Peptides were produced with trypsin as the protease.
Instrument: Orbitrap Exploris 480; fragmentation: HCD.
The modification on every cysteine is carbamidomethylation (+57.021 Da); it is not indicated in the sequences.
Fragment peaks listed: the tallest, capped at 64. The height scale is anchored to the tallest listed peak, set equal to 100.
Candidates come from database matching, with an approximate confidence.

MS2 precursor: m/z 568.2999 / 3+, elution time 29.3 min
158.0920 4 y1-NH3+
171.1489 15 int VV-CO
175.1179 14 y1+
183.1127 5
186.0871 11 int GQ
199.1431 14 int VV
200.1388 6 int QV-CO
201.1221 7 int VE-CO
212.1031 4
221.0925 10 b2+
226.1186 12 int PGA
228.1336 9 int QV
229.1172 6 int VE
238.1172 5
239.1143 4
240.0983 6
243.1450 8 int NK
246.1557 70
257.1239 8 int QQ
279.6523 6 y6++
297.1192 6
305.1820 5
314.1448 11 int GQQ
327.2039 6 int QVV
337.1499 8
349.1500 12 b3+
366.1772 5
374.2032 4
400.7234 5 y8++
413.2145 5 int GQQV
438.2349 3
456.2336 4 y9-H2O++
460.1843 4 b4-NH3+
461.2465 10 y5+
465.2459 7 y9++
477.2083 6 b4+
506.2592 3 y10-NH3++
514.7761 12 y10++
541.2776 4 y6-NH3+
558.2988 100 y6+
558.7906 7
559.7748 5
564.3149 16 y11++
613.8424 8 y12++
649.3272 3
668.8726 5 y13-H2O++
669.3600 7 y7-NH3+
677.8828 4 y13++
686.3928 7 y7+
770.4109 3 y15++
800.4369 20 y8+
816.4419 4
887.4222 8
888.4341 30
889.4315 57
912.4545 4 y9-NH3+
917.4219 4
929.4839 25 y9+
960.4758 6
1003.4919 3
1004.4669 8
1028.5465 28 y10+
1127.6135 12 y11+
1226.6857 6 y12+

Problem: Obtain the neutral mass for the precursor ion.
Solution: Take the m/z, subtract 1.00728, multiply what remains by 3, and you get 1701.878 Da.

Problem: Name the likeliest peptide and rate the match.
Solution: YGQQVVVENKPGAGTR [very strong, 99%]